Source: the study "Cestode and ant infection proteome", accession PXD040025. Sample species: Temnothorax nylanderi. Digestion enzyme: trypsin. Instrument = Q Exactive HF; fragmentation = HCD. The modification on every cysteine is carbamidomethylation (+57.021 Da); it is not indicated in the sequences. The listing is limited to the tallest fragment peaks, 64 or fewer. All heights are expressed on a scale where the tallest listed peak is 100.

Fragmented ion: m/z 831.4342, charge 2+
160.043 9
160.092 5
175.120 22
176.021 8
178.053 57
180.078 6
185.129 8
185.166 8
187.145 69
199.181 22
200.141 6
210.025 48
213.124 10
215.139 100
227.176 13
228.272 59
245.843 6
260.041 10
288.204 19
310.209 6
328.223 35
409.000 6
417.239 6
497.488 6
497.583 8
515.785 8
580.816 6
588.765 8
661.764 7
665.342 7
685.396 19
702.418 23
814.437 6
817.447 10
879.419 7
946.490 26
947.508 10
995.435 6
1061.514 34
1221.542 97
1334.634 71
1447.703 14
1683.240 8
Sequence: TLIICDEDATLELR (fairly high)
Mods: only the fixed ones; Calculated monoisotopic mass: 1660.8342 Da; Mass error: +11.8 ppm; Backbone bonds with an ion: 10 of 13; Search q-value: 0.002; Precursor neutral mass: 1660.854 Da
Fragment assignments:
- y1, 175.12
- a2, 187.15
- LI-CO internal, 199.18
- b2, 215.14
- LI internal, 227.18
- y2, 288.20
- b3-H2O, 310.21
- b3, 328.22
- y3, 417.24
- y6-NH3, 685.40
- y6, 702.42
- y7, 817.45
- y8, 946.49
- y9, 1061.51
- y10, 1221.54
- y11, 1334.63
- y12, 1447.70